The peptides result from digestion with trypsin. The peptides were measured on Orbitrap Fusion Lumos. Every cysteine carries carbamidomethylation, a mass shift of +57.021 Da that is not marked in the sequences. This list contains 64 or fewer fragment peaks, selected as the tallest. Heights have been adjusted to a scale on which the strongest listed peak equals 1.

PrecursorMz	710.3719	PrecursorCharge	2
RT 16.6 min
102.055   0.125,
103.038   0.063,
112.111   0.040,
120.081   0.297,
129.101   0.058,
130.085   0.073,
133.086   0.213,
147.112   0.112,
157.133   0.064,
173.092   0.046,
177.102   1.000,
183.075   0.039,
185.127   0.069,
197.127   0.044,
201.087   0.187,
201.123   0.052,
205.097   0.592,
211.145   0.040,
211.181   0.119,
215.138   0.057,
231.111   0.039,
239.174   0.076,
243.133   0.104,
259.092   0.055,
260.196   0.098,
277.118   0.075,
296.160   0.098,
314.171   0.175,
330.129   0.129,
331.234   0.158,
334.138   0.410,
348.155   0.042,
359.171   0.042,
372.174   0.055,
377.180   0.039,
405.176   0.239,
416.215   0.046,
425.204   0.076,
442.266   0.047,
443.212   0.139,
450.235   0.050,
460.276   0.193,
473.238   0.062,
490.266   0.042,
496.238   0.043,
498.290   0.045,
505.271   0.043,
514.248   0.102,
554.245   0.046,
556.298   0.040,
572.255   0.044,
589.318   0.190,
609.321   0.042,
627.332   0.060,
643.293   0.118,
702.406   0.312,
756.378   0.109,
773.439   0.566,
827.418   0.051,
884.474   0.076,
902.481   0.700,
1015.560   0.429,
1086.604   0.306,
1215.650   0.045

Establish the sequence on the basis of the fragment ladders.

Precursor neutral mass is 1418.729 Da (m/z 710.3719, charge state 2+).

y series, C-terminal end first, starting from the mass of water plus a proton (19.018):
y1 147.112: +128.094 = K
y2 260.196: +113.084 = L/I
y3 331.234: +71.038 = A
y4 460.276: +129.042 = E
y5 589.318: +129.042 = E
y6 702.406: +113.088 = L/I
y7 773.439: +71.033 = A
y8 902.481: +129.042 = E
y9 1015.560: +113.079 = L/I
y10 1086.604: +71.044 = A
y11 1215.650: +129.046 = E
Beyond the last y ion, up to the whole peptide (MH+): 204.09 = possibly F + G (order not shown)

The b ladder begins at 1.007 (a proton) and is read from the N-terminus:
b2 205.097: +204.090 = possibly F + G (order not shown)
b3 334.138: +129.041 = E
b4 405.176: +71.038 = A

So far the sequence reads {204.090}EALEALEEALK, with masses in place of the unread parts. Read L as L or I.

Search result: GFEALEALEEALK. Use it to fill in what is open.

GF accounts for the 204.090 gap (calc. 204.090).
Calculated mass 1418.729 Da; observed 1418.729 Da.

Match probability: 99%
Peak identities: y1 = 147.112, y2 = 260.196, y3 = 331.234, y4 = 460.276, y5 = 589.318, y6 = 702.406, y7 = 773.439, y8 = 902.481, y9 = 1015.560, y10 = 1086.604, y11 = 1215.650, b2 = 205.097, b3 = 334.138, b4 = 405.176, y1-H2O = 129.101, y1-NH3 = 130.085, y4-H2O = 442.266, y8-H2O = 884.474, a2 = 177.102, a4 = 377.180, internal-AL-CO = 157.133, internal-EA-CO = 173.092, internal-EA-H2O = 183.075, internal-AL = 185.127, internal-EA = 201.087, internal-LE-CO = 215.138, internal-LE = 243.133, internal-EE = 259.092, internal-FE = 277.118, internal-EAL-H2O = 296.160, internal-EAL = 314.171, internal-EEA = 330.129, internal-FEA = 348.155, internal-LEE = 372.174, internal-EALE = 443.212, immonium E = 102.055, immonium F = 120.081